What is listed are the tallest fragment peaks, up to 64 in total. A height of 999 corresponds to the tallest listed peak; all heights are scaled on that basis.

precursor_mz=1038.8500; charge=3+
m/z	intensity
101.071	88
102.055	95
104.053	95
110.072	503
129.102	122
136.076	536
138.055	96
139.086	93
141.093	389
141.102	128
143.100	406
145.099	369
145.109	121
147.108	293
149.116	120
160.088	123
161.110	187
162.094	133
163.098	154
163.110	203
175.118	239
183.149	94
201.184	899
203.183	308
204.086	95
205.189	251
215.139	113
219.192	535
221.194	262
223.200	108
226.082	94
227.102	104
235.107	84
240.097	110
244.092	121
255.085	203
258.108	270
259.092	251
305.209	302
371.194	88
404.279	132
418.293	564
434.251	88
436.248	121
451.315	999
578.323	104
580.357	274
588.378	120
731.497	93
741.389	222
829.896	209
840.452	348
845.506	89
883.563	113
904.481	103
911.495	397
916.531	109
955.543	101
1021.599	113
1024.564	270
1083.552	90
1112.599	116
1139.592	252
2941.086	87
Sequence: (itraq8)-LC(cam)YVALDSEQEMAMAASSSSVEK(itraq8)
Posterior probability: 90%
Mass error: +3.2 ppm | Organism: Homo sapiens | Measured neutral mass: 3113.528 Da
Peaks accounted for: {"101.071": "Imm-Q", "102.055": "Imm-E", "104.053": "Imm-M", "136.076": "Imm-Y", "305.209": "intact tag", "418.293": "b1", "451.315": "y1", "578.323": "b2", "580.357": "y2", "741.389": "b3", "840.452": "b4", "911.495": "b5", "1024.564": "b6", "1139.592": "b7"}

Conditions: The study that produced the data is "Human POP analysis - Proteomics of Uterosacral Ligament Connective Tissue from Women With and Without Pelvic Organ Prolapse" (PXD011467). Sample origin: Homo sapiens. The sample: material: uterosacral ligament connective tissue. Cleaved with trypsin. Acquired on Q Exactive.